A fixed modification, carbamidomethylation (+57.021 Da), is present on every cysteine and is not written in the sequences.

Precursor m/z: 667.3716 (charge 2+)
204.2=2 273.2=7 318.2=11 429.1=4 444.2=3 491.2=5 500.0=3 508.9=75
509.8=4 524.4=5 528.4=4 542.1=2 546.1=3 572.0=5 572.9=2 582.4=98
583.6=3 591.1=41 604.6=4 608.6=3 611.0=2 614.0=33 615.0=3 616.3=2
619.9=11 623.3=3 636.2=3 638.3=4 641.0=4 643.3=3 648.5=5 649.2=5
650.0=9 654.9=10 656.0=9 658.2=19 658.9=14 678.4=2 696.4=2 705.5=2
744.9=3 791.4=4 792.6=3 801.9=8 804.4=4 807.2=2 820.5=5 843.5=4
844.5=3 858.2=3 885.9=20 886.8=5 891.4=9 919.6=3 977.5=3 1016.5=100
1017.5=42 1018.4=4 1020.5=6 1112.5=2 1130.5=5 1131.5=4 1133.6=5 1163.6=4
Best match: GLFPVDTISTVGK [0.99]
Mods: none | Precursor mass error: -0.2 ppm | Share of listed intensity explained: 56%
Interpreted peaks: {"y2": 204.2, "b3": 318.2, "y5": 491.2, "y10^2": 508.9, "y11^2": 582.4, "precursor-H2O^2": 658.2, "y7": 705.5, "y8": 820.5, "b8": 843.5, "b8 M+1": 844.5, "y9": 919.6, "y10": 1016.5, "y10 M+1": 1017.5, "b11-H2O": 1112.5, "b11": 1130.5, "y11": 1163.6}

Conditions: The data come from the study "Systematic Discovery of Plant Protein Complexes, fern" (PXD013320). The sample derives from Ceratopteris richardii. Experimental condition: run type: fraction series; material: frond extract; extract: native extract, size exclusion chromatography. Cleaved with trypsin. Spectra from Orbitrap Fusion. Fragments were measured at unit resolution, so match them within 0.5 m/z.